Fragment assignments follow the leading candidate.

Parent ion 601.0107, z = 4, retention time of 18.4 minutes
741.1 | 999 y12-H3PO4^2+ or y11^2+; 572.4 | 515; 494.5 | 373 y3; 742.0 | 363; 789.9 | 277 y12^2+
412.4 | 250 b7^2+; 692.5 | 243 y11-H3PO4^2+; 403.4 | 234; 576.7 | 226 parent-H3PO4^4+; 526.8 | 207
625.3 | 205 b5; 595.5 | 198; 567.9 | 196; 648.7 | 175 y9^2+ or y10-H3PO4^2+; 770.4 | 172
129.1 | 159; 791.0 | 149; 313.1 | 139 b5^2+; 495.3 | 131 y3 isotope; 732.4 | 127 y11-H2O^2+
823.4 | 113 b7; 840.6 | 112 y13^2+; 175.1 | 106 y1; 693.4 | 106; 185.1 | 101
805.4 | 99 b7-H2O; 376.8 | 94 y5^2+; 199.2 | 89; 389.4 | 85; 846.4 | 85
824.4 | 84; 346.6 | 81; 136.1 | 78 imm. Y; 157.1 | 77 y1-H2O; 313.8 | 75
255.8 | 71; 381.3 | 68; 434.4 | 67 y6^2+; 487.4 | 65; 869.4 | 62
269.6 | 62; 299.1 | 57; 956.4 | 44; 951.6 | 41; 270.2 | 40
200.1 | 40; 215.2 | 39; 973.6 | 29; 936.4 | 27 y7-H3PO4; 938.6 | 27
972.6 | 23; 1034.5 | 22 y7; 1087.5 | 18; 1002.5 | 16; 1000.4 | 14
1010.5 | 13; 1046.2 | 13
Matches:
1. ERDHSPTPSVFNS[+79.9663]DEERYR [likely]
2. ERDHSPTPS[+79.9663]VFNSDEERYR [unlikely]
The peaks do not settle the modification site.
Protein match: Pre-mRNA 3'-end-processing factor FIP1 (Fip1l1, Q9D824)
Residues: 475-493
Organism: Mus musculus
Observed mass: 2400.014 Da

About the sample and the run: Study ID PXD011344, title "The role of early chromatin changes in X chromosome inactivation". Derived from Mus musculus. Conditions of this sample: strain: TX1072 female embryonic stem cell line or derived clone; material: embryonic stem cell nuclear extract; extract: anti-FLAG immunoprecipitation, on-bead digest. Protease: trypsin. The instrument was Orbitrap Fusion, and the fragmentation method was HCD. Low-resolution MS/MS; allow 0.5 m/z on fragment masses.